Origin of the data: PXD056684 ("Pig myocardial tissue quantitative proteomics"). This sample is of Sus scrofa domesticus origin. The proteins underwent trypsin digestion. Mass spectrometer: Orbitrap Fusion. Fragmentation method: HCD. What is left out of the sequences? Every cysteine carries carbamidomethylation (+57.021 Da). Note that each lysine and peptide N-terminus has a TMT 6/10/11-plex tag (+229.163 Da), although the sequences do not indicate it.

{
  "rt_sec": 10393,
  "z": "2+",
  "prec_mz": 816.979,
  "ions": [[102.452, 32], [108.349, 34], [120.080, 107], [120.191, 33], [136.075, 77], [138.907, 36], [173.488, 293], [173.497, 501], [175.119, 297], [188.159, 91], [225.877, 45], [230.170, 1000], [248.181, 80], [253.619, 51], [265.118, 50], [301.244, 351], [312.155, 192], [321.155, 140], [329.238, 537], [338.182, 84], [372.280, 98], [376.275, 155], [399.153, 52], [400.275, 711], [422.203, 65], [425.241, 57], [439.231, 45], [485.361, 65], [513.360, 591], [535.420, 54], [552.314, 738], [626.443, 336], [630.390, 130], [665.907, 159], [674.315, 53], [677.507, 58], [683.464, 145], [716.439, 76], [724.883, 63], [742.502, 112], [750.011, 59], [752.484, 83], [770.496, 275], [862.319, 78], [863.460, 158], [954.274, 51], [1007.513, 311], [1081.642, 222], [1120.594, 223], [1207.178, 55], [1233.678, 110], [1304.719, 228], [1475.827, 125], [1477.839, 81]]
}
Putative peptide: VALIGSPVDLTYR [0.99]
Formula: C72[13C]4H126N17[15N]O21
Monoisotopic mass: 1631.9449 Da
Precursor neutral mass: 1631.943 Da
Labelled peaks:
- y1, 175.12
- y2, 338.18
- y3, 439.23
- y4, 552.31
- y7, 863.46
- y9, 1007.51
- y10, 1120.59
- y11, 1233.68
- y12, 1304.72
- b1, 329.24
- b2, 400.28
- b3, 513.36
- b4, 626.44
- b5, 683.46
- b6, 770.50
- b9, 1081.64
- y2-NH3, 321.16
- y3-NH3, 422.20
- b6-H2O, 752.48
- a1, 301.24
- a2, 372.28
- a3, 485.36
- a6, 742.50
- int TY, 265.12
- int PVD, 312.16
- int PVDL, 425.24
- immonium Y, 136.08
- whole tag, 230.17